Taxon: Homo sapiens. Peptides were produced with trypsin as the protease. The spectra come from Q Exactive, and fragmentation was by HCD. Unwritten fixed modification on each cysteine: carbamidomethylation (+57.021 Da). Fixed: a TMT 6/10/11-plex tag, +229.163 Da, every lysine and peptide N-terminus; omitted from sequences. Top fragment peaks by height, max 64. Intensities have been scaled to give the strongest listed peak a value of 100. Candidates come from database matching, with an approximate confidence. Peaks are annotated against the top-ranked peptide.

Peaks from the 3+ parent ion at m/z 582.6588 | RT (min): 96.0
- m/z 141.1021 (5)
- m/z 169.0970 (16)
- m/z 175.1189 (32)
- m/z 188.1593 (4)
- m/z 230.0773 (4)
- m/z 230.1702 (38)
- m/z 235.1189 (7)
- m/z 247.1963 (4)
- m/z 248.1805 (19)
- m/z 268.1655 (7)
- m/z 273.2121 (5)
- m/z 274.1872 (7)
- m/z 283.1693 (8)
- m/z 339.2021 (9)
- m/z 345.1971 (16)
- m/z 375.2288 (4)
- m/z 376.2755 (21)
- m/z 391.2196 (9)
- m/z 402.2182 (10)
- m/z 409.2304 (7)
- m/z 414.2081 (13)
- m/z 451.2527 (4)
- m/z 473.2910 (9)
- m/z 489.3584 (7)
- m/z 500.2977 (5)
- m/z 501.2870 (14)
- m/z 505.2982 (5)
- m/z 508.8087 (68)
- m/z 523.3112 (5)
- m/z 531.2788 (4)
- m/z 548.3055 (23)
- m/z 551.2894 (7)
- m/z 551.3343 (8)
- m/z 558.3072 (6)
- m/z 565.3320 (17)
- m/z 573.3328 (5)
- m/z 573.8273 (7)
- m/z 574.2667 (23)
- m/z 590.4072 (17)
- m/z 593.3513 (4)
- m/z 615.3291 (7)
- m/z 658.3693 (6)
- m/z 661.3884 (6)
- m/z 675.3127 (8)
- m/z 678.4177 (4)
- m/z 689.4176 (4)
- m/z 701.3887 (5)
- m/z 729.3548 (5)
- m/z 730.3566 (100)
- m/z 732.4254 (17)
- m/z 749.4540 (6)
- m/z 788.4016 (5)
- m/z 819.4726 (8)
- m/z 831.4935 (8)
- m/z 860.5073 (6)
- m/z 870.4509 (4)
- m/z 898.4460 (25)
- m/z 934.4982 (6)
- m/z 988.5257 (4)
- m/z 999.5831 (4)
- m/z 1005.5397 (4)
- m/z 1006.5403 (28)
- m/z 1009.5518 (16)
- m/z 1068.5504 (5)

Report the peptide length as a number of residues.
Number of residues: 15.

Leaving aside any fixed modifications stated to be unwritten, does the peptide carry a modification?
None to report.

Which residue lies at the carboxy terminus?
The residue is arginine (R).

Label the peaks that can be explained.
ion	m/z
y1 +R	175.1189
y4 +PHR	565.3320
y4 2+	283.1693
y5 +L	678.4177
y6 +A	749.4540
y6 2+	375.2288
y9 2+ +PAV	508.8087
y14 2+	701.3887
b1 +D	345.1971
b2 +G	402.2182
b3 +V	501.2870
b4 +G	558.3072
b5 +G	615.3291
b6 +D	730.3566
b8 +PA	898.4460
b10 +VA	1068.5504
y3-NH3	451.2527
y4-NH3	548.3055
y5-NH3	661.3884
y6-NH3	732.4254
y7-NH3	831.4935
y9-NH3	999.5831
y9-NH3 2+	500.2977
a3	473.2910
a8	870.4509
internal PA-CO	141.1021
internal PA	169.0970
internal GGD	230.0773
internal PH	235.1189
internal PAV	268.1655
internal PAVA	339.2021
internal PHR	391.2196
tag ion	230.1702

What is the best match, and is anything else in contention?
DGVGGDPAVALPHRR 0.99

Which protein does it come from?
Protein ERGIC-53 (LMAN1, P49257), residues 31 to 45.